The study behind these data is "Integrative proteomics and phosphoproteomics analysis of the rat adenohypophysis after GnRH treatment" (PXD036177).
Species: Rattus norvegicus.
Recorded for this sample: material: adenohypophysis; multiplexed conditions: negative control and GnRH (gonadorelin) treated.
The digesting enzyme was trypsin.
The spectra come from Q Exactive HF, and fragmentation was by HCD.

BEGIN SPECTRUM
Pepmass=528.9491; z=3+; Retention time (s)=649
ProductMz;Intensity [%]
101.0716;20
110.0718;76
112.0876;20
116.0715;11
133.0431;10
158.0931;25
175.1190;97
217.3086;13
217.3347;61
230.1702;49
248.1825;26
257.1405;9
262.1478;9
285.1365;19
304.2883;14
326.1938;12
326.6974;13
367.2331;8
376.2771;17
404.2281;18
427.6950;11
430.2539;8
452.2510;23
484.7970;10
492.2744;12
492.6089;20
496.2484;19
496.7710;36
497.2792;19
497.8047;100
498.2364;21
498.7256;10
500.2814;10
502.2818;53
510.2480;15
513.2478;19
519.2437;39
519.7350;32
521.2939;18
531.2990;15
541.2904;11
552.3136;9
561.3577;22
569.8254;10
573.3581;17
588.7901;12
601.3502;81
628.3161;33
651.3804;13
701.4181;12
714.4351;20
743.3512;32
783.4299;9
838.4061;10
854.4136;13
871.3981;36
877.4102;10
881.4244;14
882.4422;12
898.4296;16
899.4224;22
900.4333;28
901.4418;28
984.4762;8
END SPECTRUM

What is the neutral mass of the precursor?
1583.825 Da = 3 × (m/z − 1.00728).

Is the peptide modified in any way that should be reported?
Yes, this peptide carries a TMT 6/10/11-plex tag on the N-terminus.

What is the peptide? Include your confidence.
{"(tmt)-SQGVIQDSHTQR": "99%"}

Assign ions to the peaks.
imm Q (101.0716), imm H (110.0718), imm R-17 (112.0876), y_1-17 (158.0931), y_1 (175.1190), whole tag (230.1702), y_3 (404.2281), y_7-17^2+ (427.6950), b_3 (502.2818), y_4 (541.2904), a_4 (573.3581), b_4 (601.3502), y_5 (628.3161), b_5 (714.4351), y_6 (743.3512), y_7 (871.3981), y_8 (984.4762)